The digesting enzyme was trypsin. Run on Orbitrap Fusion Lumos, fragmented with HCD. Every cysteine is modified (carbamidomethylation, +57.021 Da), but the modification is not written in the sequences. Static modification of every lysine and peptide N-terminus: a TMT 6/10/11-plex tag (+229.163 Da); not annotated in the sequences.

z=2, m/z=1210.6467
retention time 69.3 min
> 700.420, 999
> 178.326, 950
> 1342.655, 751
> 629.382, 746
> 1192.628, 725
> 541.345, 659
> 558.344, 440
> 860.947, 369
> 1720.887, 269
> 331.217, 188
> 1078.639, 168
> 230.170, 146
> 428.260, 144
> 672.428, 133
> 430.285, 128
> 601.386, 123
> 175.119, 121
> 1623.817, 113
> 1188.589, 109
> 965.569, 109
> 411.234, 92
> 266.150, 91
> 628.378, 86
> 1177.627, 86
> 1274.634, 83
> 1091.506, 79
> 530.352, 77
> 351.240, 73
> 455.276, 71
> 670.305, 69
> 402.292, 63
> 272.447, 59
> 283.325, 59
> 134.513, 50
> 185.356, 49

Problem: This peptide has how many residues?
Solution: It contains 22 residues.

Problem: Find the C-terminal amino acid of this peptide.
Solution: Residue: arginine (R).

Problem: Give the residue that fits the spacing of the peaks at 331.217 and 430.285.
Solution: The distance between the peaks is 99.068, which fits the residue mass of valine (V), 99.068.

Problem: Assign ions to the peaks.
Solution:
y1 +R 175.119
y5 670.305
y11 1188.589
y13 +PG 1342.655
y16 +PAL 1623.817
y17 +P 1720.887
y17^2+ 860.947
b1 +T 331.217
b2 +V 430.285
b3 +Q 558.344
b4 +A 629.382
b5 +A 700.420
b8 +PPA 965.569
b9 +L 1078.639
a2 402.292
a3 530.352
a4 601.386
a5 672.428
int APP 266.150
intact tag 230.170

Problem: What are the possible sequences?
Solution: TVQAAPPALPGPPGAPVNMYSR - very strong, 99%

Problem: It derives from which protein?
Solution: Protein transport protein Sec16A (SEC16A, O15027), residues 2163 to 2184.

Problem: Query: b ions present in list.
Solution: b1, b2, b3, b4, b5, b8 and b9.

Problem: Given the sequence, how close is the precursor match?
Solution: Theory gives m/z 1210.6515; the error is then -4.0 ppm.